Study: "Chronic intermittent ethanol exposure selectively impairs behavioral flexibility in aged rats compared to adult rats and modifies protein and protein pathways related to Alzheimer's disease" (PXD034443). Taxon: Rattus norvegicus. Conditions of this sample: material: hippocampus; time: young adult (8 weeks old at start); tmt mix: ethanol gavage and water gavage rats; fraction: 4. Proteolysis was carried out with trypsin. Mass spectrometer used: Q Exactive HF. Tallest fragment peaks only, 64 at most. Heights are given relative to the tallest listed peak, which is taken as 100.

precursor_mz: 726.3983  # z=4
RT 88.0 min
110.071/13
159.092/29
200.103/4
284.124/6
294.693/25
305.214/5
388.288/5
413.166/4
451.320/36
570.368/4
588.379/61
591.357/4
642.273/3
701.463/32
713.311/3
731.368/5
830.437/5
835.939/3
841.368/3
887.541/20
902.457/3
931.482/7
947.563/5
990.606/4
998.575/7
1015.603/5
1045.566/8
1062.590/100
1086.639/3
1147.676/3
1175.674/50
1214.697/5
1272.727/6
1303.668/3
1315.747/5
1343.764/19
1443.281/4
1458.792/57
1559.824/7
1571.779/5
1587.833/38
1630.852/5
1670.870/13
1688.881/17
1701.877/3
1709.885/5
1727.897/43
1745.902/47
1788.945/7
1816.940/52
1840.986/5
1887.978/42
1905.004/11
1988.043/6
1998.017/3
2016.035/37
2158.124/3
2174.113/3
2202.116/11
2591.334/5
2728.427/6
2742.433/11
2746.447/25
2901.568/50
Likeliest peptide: [TMTpro]-RFPLEDIPADETGAAQWLHK[TMTpro]
P(correct): 99%
PTMs: a TMTpro tag on the N-terminus and a TMTpro tag on K20
Calculated mass: 2901.5634 Da
Bonds covered: 15 of 19
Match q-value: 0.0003
From protein: 1-acylglycerol-3-phosphate O-acyltransferase 3 (Predicted), isoform CRA_b (Agpat3, A6JK33)
Organism: Rattus norvegicus
Order not shown by the fragments: R1-E5
Interpreted peaks: 110.07 = immonium H, 159.09 = immonium W, 200.10 = internal AQ, 284.12 = internal PAD, 294.69 = y2++, 305.21 = tag ion, 413.17 = internal PADE, 451.32 = y1, 570.37 = y2-H2O, 588.38 = y2, 591.36 = b2-NH3, 701.46 = y3, 835.94 = b12-H2O++, 887.54 = y4, 947.56 = b5, 998.58 = y5-NH3, 1015.60 = y5, 1045.57 = b6-NH3, 1062.59 = b6, 1086.64 = y6, 1147.68 = a7, 1175.67 = b7, 1214.70 = y8, 1272.73 = b8, 1315.75 = y9, 1343.76 = b9, 1458.79 = b10, 1559.82 = y11, 1587.83 = b11, 1630.85 = y12, 1670.87 = b12-H2O, 1688.88 = b12, 1709.89 = y13-H2O, 1727.90 = y13, 1745.90 = b13, 1788.95 = a14, 1816.94 = b14, 1840.99 = y14, 1887.98 = b15, 1988.04 = a16, 1998.02 = b16-H2O, 2016.04 = b16, 2174.11 = a17, 2202.12 = b17